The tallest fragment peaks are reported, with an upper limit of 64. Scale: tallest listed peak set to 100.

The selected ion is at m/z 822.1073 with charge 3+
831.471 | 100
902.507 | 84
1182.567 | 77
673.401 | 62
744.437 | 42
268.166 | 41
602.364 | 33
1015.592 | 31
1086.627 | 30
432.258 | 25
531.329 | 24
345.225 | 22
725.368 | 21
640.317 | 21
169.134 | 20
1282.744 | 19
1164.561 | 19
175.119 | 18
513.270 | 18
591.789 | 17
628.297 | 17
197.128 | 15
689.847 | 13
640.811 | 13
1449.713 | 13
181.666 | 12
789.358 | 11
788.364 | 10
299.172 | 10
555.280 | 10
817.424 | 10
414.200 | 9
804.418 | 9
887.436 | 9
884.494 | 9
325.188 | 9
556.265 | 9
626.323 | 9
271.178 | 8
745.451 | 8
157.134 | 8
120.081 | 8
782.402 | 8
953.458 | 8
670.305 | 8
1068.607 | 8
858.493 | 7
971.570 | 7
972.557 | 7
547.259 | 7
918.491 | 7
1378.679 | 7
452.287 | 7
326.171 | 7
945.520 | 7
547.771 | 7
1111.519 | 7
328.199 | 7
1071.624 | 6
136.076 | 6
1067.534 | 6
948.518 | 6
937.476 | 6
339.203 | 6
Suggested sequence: AAGVDVDPLDTGAPVAIASAAAVSGLR
Match confidence: firm
Runners-up: none in contention
PTMs: none | Formula: C106H178N30O37 | Calculated monoisotopic mass: 2463.2969 Da | Explained intensity: 74% | Cleavages seen: 18 of 26 | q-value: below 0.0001 | Source protein: Protein PafB (pafB, P9WIM1) | Protein's organism: Mycobacterium tuberculosis | Measured neutral mass: 2463.300 Da | Order not shown by the fragments: A1-V4, P8-D10, T11-G12, P14-V15, G25-L26
Fragment ions:
169.134 PV-CO internal
175.119 y1+
197.128 PV internal
268.166 APV internal
271.178 y2-NH3+
299.172 b4+
325.188 GAPV internal
326.171 DPL internal
328.199 y3-NH3+
339.203 APVA internal
345.225 y3+
414.200 b5+
432.258 y4+
452.287 PVAIA internal
513.270 b6+
531.329 y5+
555.280 PLDTGA internal
602.364 y6+
628.297 b7+
673.401 y7+
744.437 y8+
831.471 y9+
884.494 y10-H2O+
902.507 y10+
953.458 b10+
1015.592 y11+
1086.627 y12+
1111.519 b12+
1164.561 b13-H2O+
1182.567 b13+
1282.744 y14+
1378.679 b15+
1449.713 b16+

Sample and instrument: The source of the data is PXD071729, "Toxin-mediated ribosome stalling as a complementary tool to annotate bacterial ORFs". The sample was sourced from Mycobacterium tuberculosis H37Rv. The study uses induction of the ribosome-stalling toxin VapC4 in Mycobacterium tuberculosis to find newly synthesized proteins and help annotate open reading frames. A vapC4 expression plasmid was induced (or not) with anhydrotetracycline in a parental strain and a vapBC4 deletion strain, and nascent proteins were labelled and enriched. Digestion protease: trypsin. Analysis was carried out on Orbitrap Eclipse.